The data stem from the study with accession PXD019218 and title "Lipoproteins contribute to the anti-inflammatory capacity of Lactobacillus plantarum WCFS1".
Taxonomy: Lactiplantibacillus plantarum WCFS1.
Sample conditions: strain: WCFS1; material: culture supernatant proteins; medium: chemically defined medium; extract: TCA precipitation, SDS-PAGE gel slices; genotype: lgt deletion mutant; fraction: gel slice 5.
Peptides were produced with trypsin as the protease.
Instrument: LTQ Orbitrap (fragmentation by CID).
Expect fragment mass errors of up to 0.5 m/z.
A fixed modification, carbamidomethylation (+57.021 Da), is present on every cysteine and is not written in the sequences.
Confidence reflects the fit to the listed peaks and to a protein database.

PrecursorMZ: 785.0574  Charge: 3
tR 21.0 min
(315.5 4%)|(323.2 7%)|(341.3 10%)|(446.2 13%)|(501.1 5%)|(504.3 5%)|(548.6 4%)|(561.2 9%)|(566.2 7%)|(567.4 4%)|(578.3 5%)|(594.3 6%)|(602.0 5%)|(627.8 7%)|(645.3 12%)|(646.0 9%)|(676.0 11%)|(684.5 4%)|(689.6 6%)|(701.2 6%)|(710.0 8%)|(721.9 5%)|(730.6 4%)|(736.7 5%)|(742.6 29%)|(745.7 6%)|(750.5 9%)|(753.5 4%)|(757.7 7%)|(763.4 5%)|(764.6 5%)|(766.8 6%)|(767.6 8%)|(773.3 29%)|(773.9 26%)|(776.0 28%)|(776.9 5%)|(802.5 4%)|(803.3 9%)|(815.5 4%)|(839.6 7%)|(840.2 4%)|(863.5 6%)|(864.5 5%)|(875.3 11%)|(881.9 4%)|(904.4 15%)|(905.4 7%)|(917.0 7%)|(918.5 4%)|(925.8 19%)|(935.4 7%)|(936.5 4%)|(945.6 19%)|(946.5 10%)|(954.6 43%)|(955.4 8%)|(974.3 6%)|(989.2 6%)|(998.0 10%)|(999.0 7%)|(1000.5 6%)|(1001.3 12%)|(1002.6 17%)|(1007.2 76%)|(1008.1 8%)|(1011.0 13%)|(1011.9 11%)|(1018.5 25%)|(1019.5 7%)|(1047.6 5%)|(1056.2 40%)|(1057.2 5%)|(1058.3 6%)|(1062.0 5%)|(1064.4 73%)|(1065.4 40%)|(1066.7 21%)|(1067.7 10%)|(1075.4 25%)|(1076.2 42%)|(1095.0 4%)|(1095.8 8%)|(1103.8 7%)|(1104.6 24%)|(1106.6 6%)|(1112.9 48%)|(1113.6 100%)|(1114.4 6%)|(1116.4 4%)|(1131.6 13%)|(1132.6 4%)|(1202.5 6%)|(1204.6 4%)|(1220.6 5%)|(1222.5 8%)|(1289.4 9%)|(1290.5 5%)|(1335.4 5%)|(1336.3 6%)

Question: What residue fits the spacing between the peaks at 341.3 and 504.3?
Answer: The gap comes to 163.0. The residue that fits is tyrosine (Y), residue mass 163.1.

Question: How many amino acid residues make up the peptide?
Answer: Peptide length = 22 residues.

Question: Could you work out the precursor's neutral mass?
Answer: A neutral mass of 2352.150 Da follows from (m/z − 1.00728) × 3.

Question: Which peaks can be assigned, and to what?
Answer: [(446.2, "y4"), (561.2, "y5"), (803.3, "y7"), (904.4, "y8"), (1018.5, "y9"), (1131.6, "y10"), (1202.5, "y11"), (602.0, "y11²⁺"), (645.3, "y12²⁺"), (839.6, "y16²⁺"), (875.3, "y17²⁺"), (925.8, "y18²⁺"), (1007.2, "y19²⁺"), (1112.9, "y21²⁺"), (742.6, "y21³⁺"), (341.3, "b3"), (504.3, "b4"), (763.4, "b7"), (935.4, "b9"), (1064.4, "b10"), (1222.5, "b12"), (776.0, "b15²⁺"), (954.6, "b18²⁺"), (1011.0, "b19²⁺"), (1075.4, "b20²⁺"), (1000.5, "y9-H2O"), (998.0, "y19-H2O²⁺"), (323.2, "b3-H2O"), (945.6, "b18-H2O²⁺"), (1066.7, "b20-H2O²⁺"), (905.4, "y8 isotope"), (936.5, "b9 isotope"), (1019.5, "y9 isotope"), (1065.4, "b10 isotope"), (1132.6, "y10 isotope")]

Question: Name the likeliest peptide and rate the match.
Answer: KPDYTASTAESALNTNKDIEGK
Est. probability: 99%
Could also be: none close

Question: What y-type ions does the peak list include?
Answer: y4, y5, y7, y8, y9, y10, y11, y12, y16, y17, y18, y19 and y21.

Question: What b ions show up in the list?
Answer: b3, b4, b7, b9, b10, b12, b15, b18, b19 and b20.

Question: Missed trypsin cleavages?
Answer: 1 skipped, after K17.

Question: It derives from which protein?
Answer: Prophage P2a protein 7 extracellular protein with lipoprotein anchor (lp_2450, F9UQY9), residues 25 to 46.